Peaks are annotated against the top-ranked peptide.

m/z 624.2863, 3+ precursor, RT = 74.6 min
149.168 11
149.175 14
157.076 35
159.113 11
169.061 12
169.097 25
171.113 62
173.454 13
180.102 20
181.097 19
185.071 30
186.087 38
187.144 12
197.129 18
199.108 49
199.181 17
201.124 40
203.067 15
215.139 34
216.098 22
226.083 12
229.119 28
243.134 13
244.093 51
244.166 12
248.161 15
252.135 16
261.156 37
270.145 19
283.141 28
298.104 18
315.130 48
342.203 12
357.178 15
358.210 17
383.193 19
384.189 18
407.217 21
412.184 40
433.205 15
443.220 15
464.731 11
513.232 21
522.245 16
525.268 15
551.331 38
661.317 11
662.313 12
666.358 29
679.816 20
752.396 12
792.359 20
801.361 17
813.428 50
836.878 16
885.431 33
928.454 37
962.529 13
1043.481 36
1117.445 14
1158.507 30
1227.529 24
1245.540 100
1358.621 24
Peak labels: 169.097 (internal PA), 171.113 (a2), 181.097 (b2-H2O), 186.087 (internal AN), 199.108 (b2), 201.124 (internal IS), 203.067 (internal SD), 215.139 (internal EI-CO), 216.098 (internal NE-CO), 226.083 (internal NE-H2O), 243.134 (internal EI), 244.093 (internal NE), 248.161 (y2), 252.135 (b3-H2O), 270.145 (b3), 283.141 (internal PAN), 315.130 (internal ANE), 357.178 (internal NEI), 384.189 (b4), 407.217 (y6 2+), 412.184 (internal PANE), 464.731 (y7 2+), 513.232 (b5), 522.245 (y8 2+), 525.268 (internal PANEI), 551.331 (y4), 666.358 (y5), 679.816 (y11 2+), 792.359 (y13-H2O 2+), 801.361 (y13 2+), 813.428 (y6), 836.878 (y14 2+), 928.454 (y7), 1043.481 (y8), 1158.507 (y9), 1227.529 (y10-H2O), 1245.540 (y10), 1358.621 (y11)
Peptide: TPANEISDDDFDRFTK
Est. probability: 98%
Modified residues: none; Error: -0.5 ppm; Matched intensity: 71%; Bonds covered: 12 of 15; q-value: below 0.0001; Protein match: Lipoprotein (HMPREF0397_1998, D5RFL3); Location: 88-103; Order not fixed by the main ion series: T1-P2, R13-F14, T15-K16

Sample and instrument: The origin of the sample is Fusobacterium nucleatum subsp. nucleatum ATCC 23726. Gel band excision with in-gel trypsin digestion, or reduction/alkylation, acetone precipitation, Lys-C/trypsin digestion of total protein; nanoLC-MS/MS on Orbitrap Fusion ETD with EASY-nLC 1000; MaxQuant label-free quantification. The sample: strain: ATCC 23726; material: cells; genome: NZ_CP028109.1. Protease for the digest: trypsin. Acquired on Orbitrap Fusion with HCD.